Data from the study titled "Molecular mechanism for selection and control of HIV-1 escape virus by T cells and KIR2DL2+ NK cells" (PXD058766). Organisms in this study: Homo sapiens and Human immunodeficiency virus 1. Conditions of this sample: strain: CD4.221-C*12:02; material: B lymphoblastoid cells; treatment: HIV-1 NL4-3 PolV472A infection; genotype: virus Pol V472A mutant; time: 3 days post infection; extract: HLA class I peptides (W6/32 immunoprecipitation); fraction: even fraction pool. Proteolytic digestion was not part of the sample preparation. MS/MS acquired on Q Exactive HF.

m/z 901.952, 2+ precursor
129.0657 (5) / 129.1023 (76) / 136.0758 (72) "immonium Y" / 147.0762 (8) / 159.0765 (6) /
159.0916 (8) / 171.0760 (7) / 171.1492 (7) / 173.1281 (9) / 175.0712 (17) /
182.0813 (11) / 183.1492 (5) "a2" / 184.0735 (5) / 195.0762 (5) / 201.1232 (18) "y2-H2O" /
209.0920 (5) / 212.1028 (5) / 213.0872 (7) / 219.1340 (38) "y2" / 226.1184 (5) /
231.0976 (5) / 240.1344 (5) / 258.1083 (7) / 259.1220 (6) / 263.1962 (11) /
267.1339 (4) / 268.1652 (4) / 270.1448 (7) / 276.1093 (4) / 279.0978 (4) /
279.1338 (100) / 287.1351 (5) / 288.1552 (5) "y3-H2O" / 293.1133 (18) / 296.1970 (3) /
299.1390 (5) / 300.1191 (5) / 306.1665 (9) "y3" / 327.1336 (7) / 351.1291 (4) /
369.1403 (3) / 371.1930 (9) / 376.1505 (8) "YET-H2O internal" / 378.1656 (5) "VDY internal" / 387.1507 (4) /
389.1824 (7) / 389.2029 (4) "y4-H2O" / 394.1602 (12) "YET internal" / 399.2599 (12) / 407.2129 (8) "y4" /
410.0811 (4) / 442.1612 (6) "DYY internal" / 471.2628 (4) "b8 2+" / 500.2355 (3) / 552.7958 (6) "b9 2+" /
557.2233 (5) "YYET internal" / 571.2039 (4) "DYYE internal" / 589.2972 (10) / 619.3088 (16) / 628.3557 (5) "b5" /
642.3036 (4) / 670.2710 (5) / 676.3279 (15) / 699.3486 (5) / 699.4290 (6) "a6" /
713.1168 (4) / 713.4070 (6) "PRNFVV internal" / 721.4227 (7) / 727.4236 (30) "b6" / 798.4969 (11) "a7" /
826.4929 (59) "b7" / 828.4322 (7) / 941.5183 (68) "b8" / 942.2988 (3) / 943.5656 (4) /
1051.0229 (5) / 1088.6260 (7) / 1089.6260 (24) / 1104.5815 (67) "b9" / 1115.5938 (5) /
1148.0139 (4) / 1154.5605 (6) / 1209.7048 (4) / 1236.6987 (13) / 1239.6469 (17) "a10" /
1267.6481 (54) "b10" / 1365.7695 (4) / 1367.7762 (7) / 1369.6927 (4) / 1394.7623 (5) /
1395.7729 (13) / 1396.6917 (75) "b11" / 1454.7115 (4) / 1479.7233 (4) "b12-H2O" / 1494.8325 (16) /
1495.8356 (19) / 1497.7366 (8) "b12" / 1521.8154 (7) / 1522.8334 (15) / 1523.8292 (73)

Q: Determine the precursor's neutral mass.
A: Result 1801.889 Da; calc: (m/z − 1.00728) × 2.

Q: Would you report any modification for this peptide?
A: None to report.

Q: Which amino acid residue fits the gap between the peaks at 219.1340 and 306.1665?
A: The step is 87.0325; serine (S) has residue mass 87.0320 and matches it.

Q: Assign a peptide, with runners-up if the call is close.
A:
- LPRNFVVDYYETSSL - almost certain, 99%

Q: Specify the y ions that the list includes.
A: y2, y3 and y4.